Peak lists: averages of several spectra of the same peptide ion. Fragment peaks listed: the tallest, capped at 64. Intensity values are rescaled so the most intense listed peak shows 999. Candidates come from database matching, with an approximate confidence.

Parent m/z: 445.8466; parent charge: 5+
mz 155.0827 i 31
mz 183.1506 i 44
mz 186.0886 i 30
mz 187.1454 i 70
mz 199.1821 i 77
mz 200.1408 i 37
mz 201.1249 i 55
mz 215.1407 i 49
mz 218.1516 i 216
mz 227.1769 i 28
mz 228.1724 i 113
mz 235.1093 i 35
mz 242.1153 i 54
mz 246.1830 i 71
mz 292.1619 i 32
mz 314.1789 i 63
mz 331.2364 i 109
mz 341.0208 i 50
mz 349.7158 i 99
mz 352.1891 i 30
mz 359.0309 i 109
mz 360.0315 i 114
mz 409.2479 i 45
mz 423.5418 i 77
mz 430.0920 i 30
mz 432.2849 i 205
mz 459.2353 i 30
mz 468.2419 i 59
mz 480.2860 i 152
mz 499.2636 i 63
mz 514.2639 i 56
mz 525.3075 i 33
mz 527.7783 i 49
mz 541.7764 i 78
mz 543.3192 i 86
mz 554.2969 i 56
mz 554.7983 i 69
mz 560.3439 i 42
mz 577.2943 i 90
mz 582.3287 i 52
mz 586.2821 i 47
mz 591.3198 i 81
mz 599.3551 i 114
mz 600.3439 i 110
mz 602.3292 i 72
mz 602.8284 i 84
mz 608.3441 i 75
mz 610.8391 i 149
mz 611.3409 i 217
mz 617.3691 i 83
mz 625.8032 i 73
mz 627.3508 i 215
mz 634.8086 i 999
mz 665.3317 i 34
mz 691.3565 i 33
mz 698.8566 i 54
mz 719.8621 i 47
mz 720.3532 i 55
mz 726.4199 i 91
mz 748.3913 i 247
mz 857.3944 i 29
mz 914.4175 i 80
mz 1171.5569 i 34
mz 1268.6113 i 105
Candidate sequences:
- VKPGSLGHRETFADIGQTLAK 90%
Modifications: none | Chemical formula: C98H161N29O30 | Calculated mass: 2224.1964 Da | Share of listed intensity explained: 26% | Taxon: Escherichia coli | Stretches of unproven order: V1-K2, P3-D14, A20-K21
Peak identities: 748.3913 [b14++]; 218.1516 [y2+]; 432.2849 [y4+]; 599.3551 [y6-H2O+]; 228.1724 [b2+]; 600.3439 [y6-NH3+]; 331.2364 [y3+]; 543.3192 [y5-NH3+]; 617.3691 [y6+]; 499.2636 [b14+++]; 201.1249 [y2-NH3+]; 242.1153 [int(PGS)]; 560.3439 [y5+]; 200.1408 [y2-H2O+]

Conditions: In terms of species, the sample is from Escherichia coli. Fragmented by HCD.